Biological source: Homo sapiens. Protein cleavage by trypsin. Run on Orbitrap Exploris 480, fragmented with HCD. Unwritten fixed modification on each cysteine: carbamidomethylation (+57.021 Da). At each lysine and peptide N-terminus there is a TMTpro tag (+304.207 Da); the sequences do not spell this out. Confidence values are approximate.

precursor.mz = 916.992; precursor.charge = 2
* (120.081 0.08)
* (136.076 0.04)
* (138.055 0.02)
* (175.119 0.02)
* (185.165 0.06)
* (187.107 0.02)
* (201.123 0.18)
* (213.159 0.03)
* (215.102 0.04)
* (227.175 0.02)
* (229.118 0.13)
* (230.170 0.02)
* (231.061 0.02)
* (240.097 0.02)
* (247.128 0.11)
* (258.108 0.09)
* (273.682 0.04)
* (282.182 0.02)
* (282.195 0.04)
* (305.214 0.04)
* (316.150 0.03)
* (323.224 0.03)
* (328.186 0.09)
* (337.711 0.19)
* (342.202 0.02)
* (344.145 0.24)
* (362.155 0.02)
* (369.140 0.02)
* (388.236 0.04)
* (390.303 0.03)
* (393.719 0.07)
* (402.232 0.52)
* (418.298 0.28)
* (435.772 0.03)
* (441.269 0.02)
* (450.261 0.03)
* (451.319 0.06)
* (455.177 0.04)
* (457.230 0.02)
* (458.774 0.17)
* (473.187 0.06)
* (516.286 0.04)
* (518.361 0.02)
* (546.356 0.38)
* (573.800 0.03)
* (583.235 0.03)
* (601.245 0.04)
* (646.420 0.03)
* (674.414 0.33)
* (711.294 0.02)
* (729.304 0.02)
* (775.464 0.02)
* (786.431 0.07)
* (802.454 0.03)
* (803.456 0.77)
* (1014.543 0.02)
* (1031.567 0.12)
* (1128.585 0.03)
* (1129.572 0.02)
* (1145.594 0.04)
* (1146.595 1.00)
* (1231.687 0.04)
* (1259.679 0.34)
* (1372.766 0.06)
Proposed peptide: LQQELDDLLVDLD
Probability: 99%
Calculated mass: 1831.9740 Da | Matched intensity: 71% | Backbone bonds with an ion: 10 of 12 | Organism: Homo sapiens | Precursor neutral mass: 1831.969 Da | Order not fixed by the main ion series: L5-D6, L12-D13
Peak annotations: 247.128 is y(2), 362.155 is y(3), 418.298 is b(1), 546.356 is b(2), 674.414 is b(3), 803.456 is b(4), 1031.567 is b(6), 1146.595 is b(7), 1259.679 is b(8), 1372.766 is b(9), 229.118 is y(2)-H2O, 344.145 is y(3)-H2O, 786.431 is b(4)-NH3, 1014.543 is b(6)-NH3, 1128.585 is b(7)-H2O, 1129.572 is b(7)-NH3, 390.303 is a(1), 518.361 is a(2), 646.420 is a(3), 775.464 is a(4), 1231.687 is a(8), 185.165 is LV-CO internal, 187.107 is VD-CO internal, 213.159 is LV internal, 215.102 is VD internal, 227.175 is LL internal, 231.061 is DD internal, 240.097 is QE-H2O internal, 258.108 is QE internal, 328.186 is LVD internal, 342.202 is DLL internal, 441.269 is DLLV internal, 457.230 is LDDL internal, 473.187 is ELDD internal, 305.214 is intact tag